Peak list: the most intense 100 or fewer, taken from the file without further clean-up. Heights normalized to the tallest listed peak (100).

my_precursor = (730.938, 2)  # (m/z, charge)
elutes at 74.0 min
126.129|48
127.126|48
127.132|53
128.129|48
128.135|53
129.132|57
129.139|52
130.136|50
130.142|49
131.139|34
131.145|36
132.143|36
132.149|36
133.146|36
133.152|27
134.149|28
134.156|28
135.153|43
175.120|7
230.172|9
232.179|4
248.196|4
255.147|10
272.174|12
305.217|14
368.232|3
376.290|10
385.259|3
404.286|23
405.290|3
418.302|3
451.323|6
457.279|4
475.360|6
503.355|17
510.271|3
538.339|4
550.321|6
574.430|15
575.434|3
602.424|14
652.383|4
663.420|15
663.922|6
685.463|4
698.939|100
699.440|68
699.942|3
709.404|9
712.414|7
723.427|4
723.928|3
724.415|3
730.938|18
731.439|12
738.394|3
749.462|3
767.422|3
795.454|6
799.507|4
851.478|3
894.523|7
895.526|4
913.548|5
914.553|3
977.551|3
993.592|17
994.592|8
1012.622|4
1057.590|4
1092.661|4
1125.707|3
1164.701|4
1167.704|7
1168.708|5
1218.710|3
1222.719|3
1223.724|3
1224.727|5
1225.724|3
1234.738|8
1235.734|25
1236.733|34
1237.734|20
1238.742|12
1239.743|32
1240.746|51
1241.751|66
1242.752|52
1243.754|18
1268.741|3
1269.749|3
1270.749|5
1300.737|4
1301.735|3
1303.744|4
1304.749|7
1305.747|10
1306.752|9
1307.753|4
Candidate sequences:
#1 (tmtpro)-VVVM(ox)NNVLPR 0.99
Modified residues: a TMTpro tag on the N-terminus and oxidation on M4; Calculated mass: 1459.8506 Da; Matched intensity: 71%; Backbone bonds with an ion: 8 of 9; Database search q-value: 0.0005; Organism: Mus musculus; Observed mass: 1459.861 Da
Fragment ions: 126.129 (reporter), 127.126 (reporter), 127.132 (reporter), 128.129 (reporter), 128.135 (reporter), 129.132 (reporter), 129.139 (reporter), 130.136 (reporter), 130.142 (reporter), 131.139 (reporter), 131.145 (reporter), 132.143 (reporter), 132.149 (reporter), 133.146 (reporter), 133.152 (reporter), 134.149 (reporter), 134.156 (reporter), 135.153 (reporter), 175.120 (y1), 255.147 (y2-NH3), 272.174 (y2), 305.217 (cleaved tag), 368.232 (y3-NH3), 376.290 (a1), 385.259 (y3), 404.286 (b1), 405.290 (b1 13C), 475.360 (a2), 503.355 (b2), 574.430 (a3), 575.434 (a3 13C), 602.424 (b3), 685.463 (b4-CH4SO), 698.939 (precursor-CH4SO++), 699.440 (precursor-CH4SO++ 13C), 699.942 (precursor-CH4SO++ 13C2), 712.414 (y6), 730.938 (precursor++), 731.439 (precursor++ 13C), 749.462 (b4), 795.454 (y7-CH4SO), 799.507 (b5-CH4SO), 894.523 (y8-CH4SO), 895.526 (y8-CH4SO 13C), 913.548 (b6-CH4SO), 914.553 (b6-CH4SO 13C), 977.551 (b6), 993.592 (y9-CH4SO), 994.592 (y9-CH4SO 13C), 1012.622 (b7-CH4SO), 1057.590 (y9), 1125.707 (b8-CH4SO), 1268.741 (b9-H2O), 1269.749 (b9-H2O 13C), 1270.749 (b9-H2O 13C2)

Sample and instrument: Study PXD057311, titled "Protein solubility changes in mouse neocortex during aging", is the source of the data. Biological source: Mus musculus. Sample conditions: run type: fraction series; material: neocortex; fraction: basic pH fraction 20. The peptides come from proteins digested with trypsin. These are HCD spectra acquired on Orbitrap Exploris 480.